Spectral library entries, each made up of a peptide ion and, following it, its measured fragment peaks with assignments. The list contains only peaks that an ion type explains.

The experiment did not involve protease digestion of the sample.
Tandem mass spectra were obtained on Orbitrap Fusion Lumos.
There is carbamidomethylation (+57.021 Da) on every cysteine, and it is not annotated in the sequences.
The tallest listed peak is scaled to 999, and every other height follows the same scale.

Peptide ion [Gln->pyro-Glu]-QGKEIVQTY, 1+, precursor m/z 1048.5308
<peaks>
182.081		70 = y1,
228.133		66 = internal VQ,
243.133		42 = internal EI,
297.154		159 = b3,
393.176		89 = y3-H2O,
398.201		159 = a4,
408.186		598 = b4-H2O,
426.197		999 = b4,
511.285		617 = a5,
521.270		120 = b5-H2O,
539.280		696 = b5,
610.354		519 = a6,
620.338		64 = b6-H2O,
638.348		324 = b6,
748.396		57 = b7-H2O,
766.408		59 = b7,
867.450		51 = b8,
1030.512		39 = prec-H2O
</peaks>
P(correct): 99%

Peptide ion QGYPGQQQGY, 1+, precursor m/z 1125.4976
<peaks>
101.071		92 = a1,
136.075		168 = imm. Y,
186.087		200 = b2,
239.101		112 = y2,
283.139		999 = internal PGQ,
314.144		87 = internal GQQ,
349.148		369 = b3,
411.197		817 = internal PGQQ,
446.201		109 = b4,
477.206		269 = y4-H2O,
495.218		109 = y4,
503.223		89 = b5,
539.255		474 = internal PGQQQ,
742.313		151 = b7-NH3,
759.341		87 = b7,
760.324		408 = y7-NH3,
777.350		992 = y7,
1107.481		403 = prec-H2O
</peaks>
P(correct): 85%
Other candidates: GQYPGQQQGY - 10%

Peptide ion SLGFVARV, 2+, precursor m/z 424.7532
<peaks>
120.081		25 = imm. F,
173.128		574 = a2,
177.102		29 = internal GF-CO,
201.123		96 = b2,
205.097		20 = internal GF,
257.160		16 = y2-NH3,
258.144		41 = b3,
304.164		34 = internal GFV,
328.197		23 = y3-NH3,
345.223		86 = y3,
375.201		10 = internal GFVA,
444.291		143 = y4,
591.359		106 = y5,
631.353		14 = y6-NH3,
648.380		999 = y6,
761.464		12 = y7
</peaks>
P(correct): 99%

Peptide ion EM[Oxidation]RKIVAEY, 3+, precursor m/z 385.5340
<peaks>
102.055		107 = a1,
136.076		999 = imm. Y,
182.081		525 = y1,
293.112		72 = y2-H2O,
561.280		56 = b4,
646.367		160 = a5,
656.353		163 = b5-H2O,
674.365		79 = b5,
745.439		127 = a6,
773.434		74 = b6
</peaks>
P(correct): 99%

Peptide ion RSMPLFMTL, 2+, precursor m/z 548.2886
<peaks>
104.053		101 = imm. M,
120.081		250 = imm. F,
132.102		94 = y1,
205.100		26 = internal MT-CO,
215.138		42 = y2-H2O,
233.095		75 = internal MT,
233.149		261 = y2,
233.163		50 = internal LF-CO,
261.159		24 = internal LF,
346.179		67 = y3-H2O,
364.189		23 = y3,
366.695		19 = b6^2,
375.180		67 = b3,
380.162		17 = internal FMT,
557.322		90 = a5,
585.316		428 = b5,
704.388		201 = a6,
732.384		999 = b6,
835.428		368 = a7,
863.425		664 = b7,
936.477		60 = a8,
946.463		70 = b8-H2O,
964.469		167 = b8
</peaks>
P(correct): 99%